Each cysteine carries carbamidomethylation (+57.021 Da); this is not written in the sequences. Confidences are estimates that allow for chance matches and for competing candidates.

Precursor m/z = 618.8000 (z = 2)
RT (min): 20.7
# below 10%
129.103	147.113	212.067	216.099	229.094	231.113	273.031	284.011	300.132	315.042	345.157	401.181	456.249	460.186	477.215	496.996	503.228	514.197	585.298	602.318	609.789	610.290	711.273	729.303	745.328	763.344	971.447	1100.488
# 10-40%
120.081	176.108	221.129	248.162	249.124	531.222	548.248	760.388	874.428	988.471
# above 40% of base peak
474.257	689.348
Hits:
1) FTNNASQPETK - 99%
Chemical formula: C52H81N15O20
Cleavages seen: 8 of 10
From protein: Carboxypeptidase D (CPD, O75976)
Neutral mass: 1235.585 Da
Residues the ladder does not order: F1-T2, P8-E9
Fragment ions: 147.113 = y1; 248.162 = y2; 474.257 = y4; 602.318 = y5; 689.348 = y6; 760.388 = y7; 874.428 = y8; 988.471 = y9; 249.124 = b2; 477.215 = b4; 548.248 = b5; 763.344 = b7; 129.103 = y1-H2O; 456.249 = y4-H2O; 971.447 = y9-NH3; 231.113 = b2-H2O; 345.157 = b3-H2O; 460.186 = b4-NH3; 531.222 = b5-NH3; 745.328 = b7-H2O; 221.129 = a2; 609.789 = precursor-H2O(2+); 610.290 = precursor-NH3(2+); 216.099 = internal TN; 229.094 = internal NN; 300.132 = internal NNA; 401.181 = internal TNNA; 120.081 = immonium F

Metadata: The biological source of the sample is Homo sapiens. Fragment ions were generated by HCD.